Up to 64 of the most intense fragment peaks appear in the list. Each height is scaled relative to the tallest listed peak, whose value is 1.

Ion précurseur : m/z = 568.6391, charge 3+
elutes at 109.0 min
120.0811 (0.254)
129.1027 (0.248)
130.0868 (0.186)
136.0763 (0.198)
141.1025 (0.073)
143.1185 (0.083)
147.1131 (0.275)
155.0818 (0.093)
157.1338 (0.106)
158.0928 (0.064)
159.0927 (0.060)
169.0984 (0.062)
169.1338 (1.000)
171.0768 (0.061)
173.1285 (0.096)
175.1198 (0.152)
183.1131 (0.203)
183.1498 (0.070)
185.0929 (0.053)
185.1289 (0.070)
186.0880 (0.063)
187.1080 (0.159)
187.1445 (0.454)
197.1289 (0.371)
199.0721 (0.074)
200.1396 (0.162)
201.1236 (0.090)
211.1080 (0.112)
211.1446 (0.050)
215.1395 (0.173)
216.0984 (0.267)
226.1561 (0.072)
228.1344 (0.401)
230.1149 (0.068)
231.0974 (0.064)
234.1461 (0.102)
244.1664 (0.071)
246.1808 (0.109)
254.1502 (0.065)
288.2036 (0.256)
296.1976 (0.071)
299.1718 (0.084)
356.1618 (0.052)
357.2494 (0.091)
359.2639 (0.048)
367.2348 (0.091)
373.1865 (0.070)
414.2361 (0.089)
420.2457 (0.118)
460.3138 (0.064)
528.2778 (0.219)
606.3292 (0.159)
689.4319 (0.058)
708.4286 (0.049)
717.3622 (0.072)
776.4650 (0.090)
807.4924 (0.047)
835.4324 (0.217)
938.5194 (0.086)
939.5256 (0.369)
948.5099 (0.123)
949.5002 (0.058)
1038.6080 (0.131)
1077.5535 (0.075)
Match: LNLANTEITQWK[+58.0055]SK 0.75
Neutral mass: 1702.895 Da
Explained peaks: [(147.1131, "y1"), (234.1461, "y2"), (420.2457, "y3"), (606.3292, "y4"), (835.4324, "y6"), (948.5099, "y7"), (1077.5535, "y8"), (228.1344, "b2"), (129.1027, "y1-18"), (130.0868, "y1-17"), (717.3622, "y5-17"), (211.1080, "b2-17"), (200.1396, "a2"), (299.1718, "internal NLA"), (159.0927, "imm W")]

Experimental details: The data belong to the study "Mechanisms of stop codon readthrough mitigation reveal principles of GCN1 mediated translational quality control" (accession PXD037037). Organisms in this study: Caenorhabditis elegans and Homo sapiens. Protease for the digest: trypsin. For these measurements the instrument was Q Exactive HF and fragmentation was done by HCD.